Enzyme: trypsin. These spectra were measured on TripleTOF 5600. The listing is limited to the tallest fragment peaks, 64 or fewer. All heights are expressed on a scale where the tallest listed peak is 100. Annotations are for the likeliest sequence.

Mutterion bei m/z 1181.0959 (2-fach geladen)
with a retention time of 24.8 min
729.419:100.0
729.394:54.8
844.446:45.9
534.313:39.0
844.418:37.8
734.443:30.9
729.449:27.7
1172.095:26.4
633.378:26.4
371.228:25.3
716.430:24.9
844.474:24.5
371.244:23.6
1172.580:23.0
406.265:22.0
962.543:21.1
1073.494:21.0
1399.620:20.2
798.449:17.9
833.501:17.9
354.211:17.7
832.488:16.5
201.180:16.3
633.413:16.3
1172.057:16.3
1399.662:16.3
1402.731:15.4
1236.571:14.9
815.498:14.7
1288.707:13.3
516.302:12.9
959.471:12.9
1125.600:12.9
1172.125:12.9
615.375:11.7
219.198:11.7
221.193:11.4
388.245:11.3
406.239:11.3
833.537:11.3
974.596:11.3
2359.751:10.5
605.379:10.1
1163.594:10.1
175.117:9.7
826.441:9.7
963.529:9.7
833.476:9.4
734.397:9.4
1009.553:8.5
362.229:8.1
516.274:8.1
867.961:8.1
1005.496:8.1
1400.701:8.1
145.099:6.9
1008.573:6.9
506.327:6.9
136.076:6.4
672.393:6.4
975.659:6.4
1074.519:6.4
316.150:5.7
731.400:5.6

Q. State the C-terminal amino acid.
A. Arginine, i.e. R.

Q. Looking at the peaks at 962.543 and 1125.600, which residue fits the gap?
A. A gap of 163.057 fits tyrosine (Y), residue mass 163.063.

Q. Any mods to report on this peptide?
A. Yes, specifically an iTRAQ 8-plex tag on the N-terminus and deamidation on N11.

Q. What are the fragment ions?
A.
y1 +R	175.117
y3 +PV	371.244
y6 +AMV	672.393
y7 +G	729.419
y8 +N(deam)	844.446
y9 +D	959.471
y10 +N	1073.494
y11 +Y	1236.571
y12 +Y	1399.620
b1 +(itraq8)-T	406.265
b2 +Q	534.313
b3 +V	633.378
b4 +T	734.443
b5 +V	833.501
b6 +E	962.543
b7 +Y	1125.600
b9 +YN	1402.731
y3-NH3	354.211
b2-H2O	516.302
b3-H2O	615.375
b4-H2O	716.430
b5-H2O	815.498
a2	506.327
precursor-H2O++	1172.095
precursor-NH3++	1172.580
Imm-Y	136.076

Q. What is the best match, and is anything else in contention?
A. (itraq8)-TQVTVEYYNDN(deam)GAMVPVR
ID confidence: 0.99

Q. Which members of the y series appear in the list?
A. y1, y3, y6, y7, y8, y9, y10, y11 and y12.